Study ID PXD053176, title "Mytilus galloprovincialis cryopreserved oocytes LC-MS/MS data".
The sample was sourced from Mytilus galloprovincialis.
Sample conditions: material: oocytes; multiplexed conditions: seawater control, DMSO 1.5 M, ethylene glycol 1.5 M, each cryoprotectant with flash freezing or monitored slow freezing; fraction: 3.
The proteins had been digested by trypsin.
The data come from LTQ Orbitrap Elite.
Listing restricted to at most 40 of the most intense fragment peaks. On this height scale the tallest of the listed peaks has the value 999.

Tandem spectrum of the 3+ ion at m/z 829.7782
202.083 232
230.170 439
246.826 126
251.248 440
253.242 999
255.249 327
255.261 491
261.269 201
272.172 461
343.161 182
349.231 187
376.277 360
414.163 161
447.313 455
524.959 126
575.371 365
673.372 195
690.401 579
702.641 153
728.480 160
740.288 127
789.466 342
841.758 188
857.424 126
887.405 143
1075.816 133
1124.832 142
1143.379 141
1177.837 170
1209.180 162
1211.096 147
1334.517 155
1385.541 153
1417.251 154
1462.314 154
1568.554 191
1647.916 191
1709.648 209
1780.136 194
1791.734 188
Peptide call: SNTELDNLQEGIGTLLVDQAK[TMT6plex]
Probability: 0.90
Other contenders: -
Chemical formula: C103[13C]4H180N27[15N]O39 | Precursor error: +2.4 ppm | Intensity explained: 34% | Backbone bonds with an ion: 7 of 20 | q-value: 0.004 | Organism: Mytilus galloprovincialis | Measured neutral mass: 2486.313 Da | Order not shown by the fragments: S1-N2, T3-L8, Q9-L16
Matched peaks: 376.28 y1; 447.31 y2; 575.37 y3; 690.40 y4; 789.47 y5; 202.08 b2; 887.41 b8; 673.37 y4-NH3; 414.16 b4-H2O; 343.16 internal LDN; 230.17 tag ion